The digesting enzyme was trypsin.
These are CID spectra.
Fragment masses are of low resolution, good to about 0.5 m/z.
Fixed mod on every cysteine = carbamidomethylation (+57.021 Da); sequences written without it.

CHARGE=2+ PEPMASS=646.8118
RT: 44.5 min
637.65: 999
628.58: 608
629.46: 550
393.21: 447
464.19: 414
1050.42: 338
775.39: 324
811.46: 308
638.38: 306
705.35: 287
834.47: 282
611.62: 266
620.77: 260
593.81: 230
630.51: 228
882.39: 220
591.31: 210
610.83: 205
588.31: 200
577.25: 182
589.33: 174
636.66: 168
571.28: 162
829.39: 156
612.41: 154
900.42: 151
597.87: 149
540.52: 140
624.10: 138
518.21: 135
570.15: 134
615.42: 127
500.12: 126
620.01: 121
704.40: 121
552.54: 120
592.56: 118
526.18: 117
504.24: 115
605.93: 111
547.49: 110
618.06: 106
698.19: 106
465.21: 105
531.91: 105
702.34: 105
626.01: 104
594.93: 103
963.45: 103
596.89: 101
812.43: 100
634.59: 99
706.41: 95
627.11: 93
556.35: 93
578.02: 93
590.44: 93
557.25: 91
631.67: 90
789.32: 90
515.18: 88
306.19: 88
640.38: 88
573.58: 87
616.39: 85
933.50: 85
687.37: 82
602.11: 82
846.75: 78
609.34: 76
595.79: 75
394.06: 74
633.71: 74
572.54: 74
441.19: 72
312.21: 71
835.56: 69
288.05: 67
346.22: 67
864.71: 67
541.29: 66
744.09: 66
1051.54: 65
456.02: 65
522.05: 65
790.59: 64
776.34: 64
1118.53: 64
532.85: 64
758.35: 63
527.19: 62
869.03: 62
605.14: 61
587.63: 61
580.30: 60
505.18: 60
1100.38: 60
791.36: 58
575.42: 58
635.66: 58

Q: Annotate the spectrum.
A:
ion	m/z
prec-H2O++	637.65
y3	393.21
y4	464.19
y9	1050.42
b7-H2O	811.46
y6	705.35
y7	834.47
b8-H2O	882.39
b5	588.31
y5	577.25
b7	829.39
b8	900.42
b5-H2O	570.15
b6-H2O	698.19
y4 13C	465.21
y8	963.45
b7-H2O 13C	812.43
y6 13C	706.41
y2	306.19
y6-H2O	687.37
y3 13C	394.06
b4-H2O	441.19
b3-H2O	312.21
y7 13C	835.56
y2-H2O	288.05
y9 13C	1051.54
b10	1118.53
b10-H2O	1100.38

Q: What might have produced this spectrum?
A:
1. ELSEEQIASMR	99%

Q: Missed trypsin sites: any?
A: Zero missed sites.

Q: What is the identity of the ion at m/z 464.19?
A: The peak at m/z 464.19 comes from y4, that is, the last 4 residues (ASMR), charge 1+.

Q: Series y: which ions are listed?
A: y2, y3, y4, y5, y6, y7, y8 and y9.

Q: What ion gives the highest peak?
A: Identity of m/z 637.65: prec-H2O++ - the whole peptide after loss of water.